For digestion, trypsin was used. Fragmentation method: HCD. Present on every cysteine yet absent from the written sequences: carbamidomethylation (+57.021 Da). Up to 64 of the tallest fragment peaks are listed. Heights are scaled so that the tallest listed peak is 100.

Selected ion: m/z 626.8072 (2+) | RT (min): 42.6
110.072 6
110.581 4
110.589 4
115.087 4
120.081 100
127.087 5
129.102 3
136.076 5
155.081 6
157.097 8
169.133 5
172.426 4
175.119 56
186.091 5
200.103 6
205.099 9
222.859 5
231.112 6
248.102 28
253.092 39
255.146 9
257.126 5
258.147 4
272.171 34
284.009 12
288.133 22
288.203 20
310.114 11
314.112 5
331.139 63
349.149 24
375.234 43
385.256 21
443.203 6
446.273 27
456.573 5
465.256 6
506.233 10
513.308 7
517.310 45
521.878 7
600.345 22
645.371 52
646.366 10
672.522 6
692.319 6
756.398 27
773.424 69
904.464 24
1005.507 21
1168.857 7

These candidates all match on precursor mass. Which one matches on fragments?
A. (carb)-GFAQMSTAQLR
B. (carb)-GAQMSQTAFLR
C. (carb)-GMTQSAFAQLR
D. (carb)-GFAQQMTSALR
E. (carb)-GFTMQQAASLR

The peptide is (carb)-GFTMQQAASLR (E). Per candidate, the matched b and y ions number 4 for A, 2 for B, 2 for C, 5 for D and 11 for E.

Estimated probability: 0.99
Interpreted peaks: 120.081 immonium F | 175.119 y1 | 200.103 internal QA | 248.102 b2 | 257.126 internal QQ | 288.203 y2 | 331.139 b3-H2O | 349.149 b3 | 375.234 y3 | 446.273 y4 | 517.310 y5 | 645.371 y6 | 756.398 y7-NH3 | 773.424 y7 | 904.464 y8 | 1005.507 y9